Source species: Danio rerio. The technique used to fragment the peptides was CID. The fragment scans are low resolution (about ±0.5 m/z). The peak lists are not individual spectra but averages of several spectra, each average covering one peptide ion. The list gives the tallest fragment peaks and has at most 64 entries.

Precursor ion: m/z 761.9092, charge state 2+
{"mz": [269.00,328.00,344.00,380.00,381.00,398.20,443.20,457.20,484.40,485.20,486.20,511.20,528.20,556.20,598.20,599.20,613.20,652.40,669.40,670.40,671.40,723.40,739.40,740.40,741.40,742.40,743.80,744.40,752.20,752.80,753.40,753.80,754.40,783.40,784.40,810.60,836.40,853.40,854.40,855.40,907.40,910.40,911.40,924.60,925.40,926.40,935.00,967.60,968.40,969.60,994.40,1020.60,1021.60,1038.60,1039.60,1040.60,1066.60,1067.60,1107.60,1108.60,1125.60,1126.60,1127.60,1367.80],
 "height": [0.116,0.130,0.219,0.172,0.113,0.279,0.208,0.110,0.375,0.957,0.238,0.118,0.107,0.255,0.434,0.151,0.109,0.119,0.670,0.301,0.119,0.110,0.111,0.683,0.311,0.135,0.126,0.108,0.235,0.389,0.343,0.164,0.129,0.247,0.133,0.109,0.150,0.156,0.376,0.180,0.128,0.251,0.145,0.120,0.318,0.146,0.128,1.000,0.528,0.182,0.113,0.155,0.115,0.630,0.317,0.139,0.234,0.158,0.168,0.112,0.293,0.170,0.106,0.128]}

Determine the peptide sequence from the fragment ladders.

Precursor m/z 761.9092 at 2+ works out to 1521.804 Da neutral mass.

y ladder as read from the C-terminus, with water plus a proton (19.018) as the base:
y2 269.00: +249.98 = a gap that may be C + F, or C + M(+15.99), or H + L/I, or S + Y (this step gives no order)
y3 398.20: +129.20 = E
y4 485.20: +87.00 = S
y5 598.20: +113.00 = L/I
y6 669.40: +71.20 = A
y7 740.40: +71.00 = A
y8 853.40: +113.00 = L/I
y9 910.40: +57.00 = G
y10 967.60: +57.20 = G
y11 1066.60: +99.00 = V
From: last y ion; to: whole peptide (MH+); difference: 456.21 = a gap, left open

b series, N-terminal residue first, counted from a proton (1.007):
b(n) 344.00: +342.99 = a gap, left open
b(n) 457.20: +113.20 = L/I
b(n) 556.20: +99.00 = V
b(n) 613.20: +57.00 = G
b(n) 783.40: +170.20 = a gap that may be A + V, or G + L/I (this step gives no order)
b(n) 854.40: +71.00 = A
b(n) 925.40: +71.00 = A
b(n) 1038.60: +113.20 = L/I
b(n) 1125.60: +87.00 = S
b(n) 1367.80: +242.20 = a gap that may be E + L/I, or K/Q + N (this step gives no order)
From the end of the b ladder to the whole peptide (MH+, less water): 137.00 = H

Between the cleavages of b 1367.80 and y 269.00, by the precursor mass: 112.98 = L/I

Sequence with mass gaps: <342.99>LVGGLAALSELH. Read L as L or I.

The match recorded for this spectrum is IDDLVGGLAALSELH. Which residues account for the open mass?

342.99 Da is IDD, whose residues add up to 343.138.
Total: 1521.804 Da calculated, 1521.804 Da from the precursor.

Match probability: 0.99
Peaks accounted for:
  269.00 y2
  344.00 b3
  398.20 y3
  457.20 b4
  484.40 y10^2
  485.20 y4
  486.20 y4 M+1
  528.20 a5
  556.20 b5
  598.20 y5
  599.20 y5 M+1
  613.20 b6
  669.40 y6
  740.40 y7
  741.40 y7 M+1
  752.80 parent-H2O^2
  783.40 b8
  784.40 b8 M+1
  836.40 b9-H2O
  853.40 y8
  854.40 b9
  855.40 b9 M+1
  907.40 b10-H2O
  910.40 y9
  911.40 y9 M+1
  925.40 b10
  926.40 b10 M+1
  967.60 y10
  968.40 y10 M+1
  1020.60 b11-H2O
  1021.60 b11-H2O M+1
  1038.60 b11
  1039.60 b11 M+1
  1066.60 y11
  1067.60 y11 M+1
  1107.60 b12-H2O
  1108.60 b12-H2O M+1
  1125.60 b12
  1126.60 b12 M+1
  1367.80 b14